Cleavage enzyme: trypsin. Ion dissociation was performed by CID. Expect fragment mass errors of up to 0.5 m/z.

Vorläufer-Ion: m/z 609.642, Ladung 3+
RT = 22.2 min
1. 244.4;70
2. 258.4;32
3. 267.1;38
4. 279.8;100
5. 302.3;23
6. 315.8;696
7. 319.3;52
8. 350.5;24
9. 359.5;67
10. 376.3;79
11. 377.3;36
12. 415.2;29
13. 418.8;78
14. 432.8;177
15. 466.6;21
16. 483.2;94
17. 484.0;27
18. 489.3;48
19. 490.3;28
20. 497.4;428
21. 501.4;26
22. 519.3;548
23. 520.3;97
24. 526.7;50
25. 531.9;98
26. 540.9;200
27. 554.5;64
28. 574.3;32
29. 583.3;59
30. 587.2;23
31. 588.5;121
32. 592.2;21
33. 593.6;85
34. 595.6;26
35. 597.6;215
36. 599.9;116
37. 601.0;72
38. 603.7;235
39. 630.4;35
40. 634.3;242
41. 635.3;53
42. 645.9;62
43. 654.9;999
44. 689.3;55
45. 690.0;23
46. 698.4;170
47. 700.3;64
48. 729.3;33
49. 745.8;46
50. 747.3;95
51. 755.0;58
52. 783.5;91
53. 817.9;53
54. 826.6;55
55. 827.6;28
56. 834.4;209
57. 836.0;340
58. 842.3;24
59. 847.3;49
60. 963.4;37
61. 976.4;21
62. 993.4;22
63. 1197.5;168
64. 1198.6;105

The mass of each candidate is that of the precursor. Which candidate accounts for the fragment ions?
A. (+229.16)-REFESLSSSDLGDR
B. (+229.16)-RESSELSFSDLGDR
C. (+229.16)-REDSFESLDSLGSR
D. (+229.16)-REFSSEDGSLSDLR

Option: C; peptide: (+229.16)-REDSFESLDSLGSR. Matched b and y ions: 5 for A, 5 for B, 21 for C and 12 for D.

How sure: 0.99
Fragment annotation:
ion	m/z
b9++	654.9
b3++	315.8
y5+	519.3
b6++	497.4
y6+	634.3
precursor-H2O+++	603.7
b8++	597.6
y8+	834.4
b7++	540.9
b5++	432.8
b10++	698.4
y11+	1197.5
b8-H2O++	588.5
y11+ M+1	1198.6
b7-H2O++	531.9
y5+ M+1	520.3
y7+	747.3
b12++	783.5
b11++	755.0
y6+ M+1	635.3
y3+	319.3
y9+	963.4
b3+	630.4
y4-NH3+	415.2
b6+	993.4
b6-NH3+	976.4